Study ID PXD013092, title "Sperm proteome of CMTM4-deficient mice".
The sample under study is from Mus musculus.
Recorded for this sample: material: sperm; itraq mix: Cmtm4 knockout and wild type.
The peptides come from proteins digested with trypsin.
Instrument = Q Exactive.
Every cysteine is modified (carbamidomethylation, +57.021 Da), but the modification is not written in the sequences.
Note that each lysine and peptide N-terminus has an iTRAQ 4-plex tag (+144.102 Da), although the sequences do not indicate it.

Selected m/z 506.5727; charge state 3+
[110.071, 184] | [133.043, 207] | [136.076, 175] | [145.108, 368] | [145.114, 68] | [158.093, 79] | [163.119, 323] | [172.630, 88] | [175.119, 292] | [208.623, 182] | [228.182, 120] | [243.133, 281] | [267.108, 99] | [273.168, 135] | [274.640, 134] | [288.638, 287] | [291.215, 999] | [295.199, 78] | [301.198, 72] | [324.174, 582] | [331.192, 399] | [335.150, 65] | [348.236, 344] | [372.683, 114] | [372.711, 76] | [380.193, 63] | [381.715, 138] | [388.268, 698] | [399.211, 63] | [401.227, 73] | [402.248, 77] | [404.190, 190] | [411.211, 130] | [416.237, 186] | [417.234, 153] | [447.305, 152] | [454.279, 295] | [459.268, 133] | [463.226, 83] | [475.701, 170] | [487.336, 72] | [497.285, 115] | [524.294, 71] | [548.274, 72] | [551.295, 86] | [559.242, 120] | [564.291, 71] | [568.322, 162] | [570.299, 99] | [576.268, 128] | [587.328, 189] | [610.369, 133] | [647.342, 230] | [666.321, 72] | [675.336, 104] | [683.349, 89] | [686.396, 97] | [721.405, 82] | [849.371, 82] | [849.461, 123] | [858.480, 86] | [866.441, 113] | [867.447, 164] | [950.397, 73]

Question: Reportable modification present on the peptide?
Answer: The answer is no.

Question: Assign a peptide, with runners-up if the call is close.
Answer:
  RDCVCDNYK: secure, 99%

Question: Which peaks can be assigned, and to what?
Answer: 133.043 -> C(cam) immonium, 136.076 -> Y immonium, 145.108 -> whole tag, 208.623 -> b2^2+, 288.638 -> b3^2+, 291.215 -> y1, 399.211 -> b2-NH3, 416.237 -> b2, 454.279 -> y2, 475.701 -> b6^2+, 548.274 -> a3, 551.295 -> y3-NH3, 559.242 -> b3-NH3, 568.322 -> y3, 576.268 -> b3, 647.342 -> a4, 666.321 -> y4-NH3, 675.336 -> b4, 683.349 -> y4, 950.397 -> b6

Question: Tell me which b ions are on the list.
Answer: b2, b3, b4 and b6.

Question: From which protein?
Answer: Epithelial cell adhesion molecule (Epcam, Q99JW5), residues 25 to 33.

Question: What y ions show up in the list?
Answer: y1, y2, y3 and y4.

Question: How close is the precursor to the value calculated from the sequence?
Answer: Compared with the calculated m/z (506.5741), the error amounts to -2.9 ppm.